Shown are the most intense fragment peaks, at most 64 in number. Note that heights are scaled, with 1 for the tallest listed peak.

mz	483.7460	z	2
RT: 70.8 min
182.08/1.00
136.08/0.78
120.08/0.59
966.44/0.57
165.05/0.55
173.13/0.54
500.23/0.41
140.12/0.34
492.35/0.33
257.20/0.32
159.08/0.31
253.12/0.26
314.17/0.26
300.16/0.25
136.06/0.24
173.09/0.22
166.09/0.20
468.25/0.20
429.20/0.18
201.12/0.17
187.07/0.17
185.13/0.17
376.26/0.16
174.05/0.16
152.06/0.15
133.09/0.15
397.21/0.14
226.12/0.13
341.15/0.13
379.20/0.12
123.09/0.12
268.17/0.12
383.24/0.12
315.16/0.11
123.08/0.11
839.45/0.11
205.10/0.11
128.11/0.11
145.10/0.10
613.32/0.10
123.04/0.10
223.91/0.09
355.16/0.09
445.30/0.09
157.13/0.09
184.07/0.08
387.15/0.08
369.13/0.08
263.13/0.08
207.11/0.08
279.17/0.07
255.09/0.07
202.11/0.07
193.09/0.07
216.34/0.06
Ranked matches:
* DAIEALTAY, confident
Formula: C43H67N9O16
Precursor error: +7.1 ppm
Backbone bonds with an ion: 7 of 8
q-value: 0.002
Measured neutral mass: 965.477 Da
Residues the ladder does not order: D1-A2
Peak annotations:
immonium Y	136.08
a2	159.08
y1	182.08
b2	187.07
y2	253.12
b3	300.16
int(AIE)	314.17
b4	429.20
b5	500.23
b6	613.32

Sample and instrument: The analysed material came from Homo sapiens. The study identifies influenza B virus peptides presented by HLA-B*07:02, -B*08:01 and -B*35:01, using C1R B-lymphoblastoid cells transfected with each allele, infected with influenza B or left uninfected, and profiling HLA class I immunopeptidomes. This deposit holds the uninfected C1R.B*07:02 and C1R.B*35:01 samples, each split into 9 peptide fraction pools. Sample conditions: strain: C1R.B*35:01; material: B-lymphoblastoid cells; genotype: transfected with HLA-B*35:01; treatment: uninfected; extract: HLA class I peptides immunopurified with W6/32 antibody; fraction: pool 2. There was no protease digestion in this experiment. The instrument used was Q Exactive.